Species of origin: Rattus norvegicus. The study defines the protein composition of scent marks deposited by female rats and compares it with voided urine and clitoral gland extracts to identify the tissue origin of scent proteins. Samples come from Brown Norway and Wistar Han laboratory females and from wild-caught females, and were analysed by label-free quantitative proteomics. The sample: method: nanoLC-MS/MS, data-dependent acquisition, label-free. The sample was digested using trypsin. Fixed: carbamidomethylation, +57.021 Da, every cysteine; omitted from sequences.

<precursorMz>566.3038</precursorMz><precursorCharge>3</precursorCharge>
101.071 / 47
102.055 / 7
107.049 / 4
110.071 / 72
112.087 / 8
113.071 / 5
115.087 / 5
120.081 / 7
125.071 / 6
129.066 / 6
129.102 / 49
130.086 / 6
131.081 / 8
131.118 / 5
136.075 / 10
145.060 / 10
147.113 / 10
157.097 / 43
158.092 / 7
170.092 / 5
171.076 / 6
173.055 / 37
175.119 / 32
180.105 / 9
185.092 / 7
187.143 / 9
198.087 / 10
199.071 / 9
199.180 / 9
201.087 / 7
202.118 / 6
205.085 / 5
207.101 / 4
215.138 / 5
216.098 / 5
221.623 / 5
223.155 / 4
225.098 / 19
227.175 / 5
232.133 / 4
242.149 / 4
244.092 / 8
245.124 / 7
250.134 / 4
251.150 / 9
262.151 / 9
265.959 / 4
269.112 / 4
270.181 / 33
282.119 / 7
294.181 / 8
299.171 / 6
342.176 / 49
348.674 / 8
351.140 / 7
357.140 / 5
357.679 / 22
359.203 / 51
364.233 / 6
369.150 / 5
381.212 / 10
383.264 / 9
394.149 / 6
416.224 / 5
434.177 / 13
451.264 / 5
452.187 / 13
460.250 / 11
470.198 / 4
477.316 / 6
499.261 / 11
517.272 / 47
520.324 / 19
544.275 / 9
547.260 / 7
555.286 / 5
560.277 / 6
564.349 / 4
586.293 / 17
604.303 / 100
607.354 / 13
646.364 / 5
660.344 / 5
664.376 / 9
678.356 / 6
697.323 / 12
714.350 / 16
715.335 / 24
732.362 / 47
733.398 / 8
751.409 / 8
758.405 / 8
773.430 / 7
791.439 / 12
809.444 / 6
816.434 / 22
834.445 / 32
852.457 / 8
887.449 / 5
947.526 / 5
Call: [Carbamyl]-LLIHSGSTLQSGTPSR (fairly confident)
PTMs: carbamylation on the N-terminus | Elemental formula: C71H121N23O25 | Measured neutral mass: 1695.890 Da | Stretches of unproven order: none
Interpreted peaks: 604.303 (y6); 110.071 (imm(H)); 359.203 (y3); 129.102 (a1); 342.176 (y3-NH3); 101.071 (imm(Q)); 517.272 (y5); 732.362 (y7); 157.097 (b1); 270.181 (b2); 175.119 (y1); 834.445 (b8-H2O); 715.335 (y7-NH3); 357.679 (y7-H2O++); 225.098 (HS internal); 520.324 (b4); 586.293 (y6-H2O); 714.350 (y7-H2O); 607.354 (b5); 460.250 (y4); 499.261 (y5-H2O); 145.060 (SG internal); 198.087 (QS-H2O internal); 262.151 (y2); 664.376 (b6); 180.105 (y3++); 251.150 (IH internal); 383.264 (b3); 199.180 (LI-CO internal); 187.143 (TL-CO internal); 751.409 (b7); 112.087 (imm(R-NH3)); 733.398 (b7-H2O); 852.457 (b8); 185.092 (PS internal); 282.119 (HSG internal); 245.124 (y2-NH3); 158.092 (y1-NH3); 364.233 (LIH internal); 947.526 (b9-H2O); 646.364 (b6-H2O); 216.098 (QS internal); 227.175 (LI internal); 369.150 (HSGS internal); 451.264 (LIHS internal); 215.138 (TL internal); 221.623 (y4-H2O++); 223.155 (IH-CO internal); 250.134 (y5-H2O++); 242.149 (LQ internal)